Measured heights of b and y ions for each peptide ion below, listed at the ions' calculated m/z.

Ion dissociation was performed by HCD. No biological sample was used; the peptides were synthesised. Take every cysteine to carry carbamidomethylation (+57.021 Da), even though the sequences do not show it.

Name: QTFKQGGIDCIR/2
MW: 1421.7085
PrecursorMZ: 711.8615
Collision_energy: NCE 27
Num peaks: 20
175.119 140 y1
230.114 178 b2
288.203 27 y2
377.182 77 b3
448.234 349 y3
488.248 106 b9^2
505.277 106 b4
523.774 218 y9^2
563.261 150 y4
597.308 432 y10^2
633.336 96 b5
647.832 228 y11^2
676.345 31 y5
690.357 31 b6
733.366 157 y6
790.388 999 y7
918.446 860 y8
975.489 89 b9
1046.541 262 y9
1193.609 230 y10

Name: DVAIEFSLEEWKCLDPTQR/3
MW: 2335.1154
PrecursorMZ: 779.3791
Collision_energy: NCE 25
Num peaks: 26
175.119 28 y1
215.103 384 b2
286.140 518 b3
399.224 113 b4
501.278 462 y4
509.261 48 y8^2
528.266 54 b5
602.301 34 y9^2
616.305 86 y5
666.822 43 y10^2
675.335 22 b6
729.389 30 y6
731.343 91 y11^2
762.367 13 b7
787.885 83 y12^2
831.401 225 y13^2
889.420 116 y7
904.935 502 y14^2
969.457 999 y15^2
1017.515 41 y8
1025.999 455 y16^2
1061.517 793 y17^2
1133.536 13 b10
1203.594 33 y9
1332.636 30 y10
1461.679 11 y11

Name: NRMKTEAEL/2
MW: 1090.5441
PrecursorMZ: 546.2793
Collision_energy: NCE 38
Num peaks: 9
132.102 419 y1
271.151 381 b2
380.692 185 b6^2
416.211 425 b7^2
480.732 279 b8^2
530.287 631 b4
760.377 999 b6
831.414 384 b7
960.457 302 b8

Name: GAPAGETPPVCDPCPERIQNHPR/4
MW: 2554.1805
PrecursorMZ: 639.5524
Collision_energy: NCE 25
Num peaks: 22
129.066 27 b2
226.119 82 b3
297.156 30 b4
468.570 443 y11^3
483.220 42 b6
506.913 40 y12^3
560.256 139 y13^3
573.810 106 y9^2
584.267 86 b7
625.630 85 y15^3
653.825 31 y10^2
657.981 976 y16^3
691.663 251 y17^3
702.352 999 y11^2
753.685 44 y19^3
759.865 285 y12^2
777.364 37 y20^3
809.715 153 y21^3
839.880 749 y13^2
889.415 121 y14^2
937.941 171 y15^2
986.467 162 y16^2

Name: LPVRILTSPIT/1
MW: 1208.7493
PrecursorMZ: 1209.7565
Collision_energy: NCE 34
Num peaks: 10
211.144 407 b2
310.213 188 b3
330.202 177 y3
466.314 999 b4
579.398 174 b5
692.482 111 b6
793.529 175 b7
880.561 352 b8
900.551 86 y8
1090.698 487 b10

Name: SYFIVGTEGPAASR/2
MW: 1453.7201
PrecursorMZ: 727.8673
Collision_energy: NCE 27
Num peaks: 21
175.119 11 y1
251.103 226 b2
262.151 52 y2
333.188 24 y3
398.171 636 b3
472.743 28 y10^2
501.278 83 y5
511.255 270 b4
529.285 15 y11^2
558.299 287 y6
602.820 33 y12^2
610.324 83 b5
667.345 15 b6
687.342 156 y7
768.393 6 b7
788.390 170 y8
845.411 999 y9
897.435 5 b8
944.480 628 y10
1057.564 181 y11
1204.632 52 y12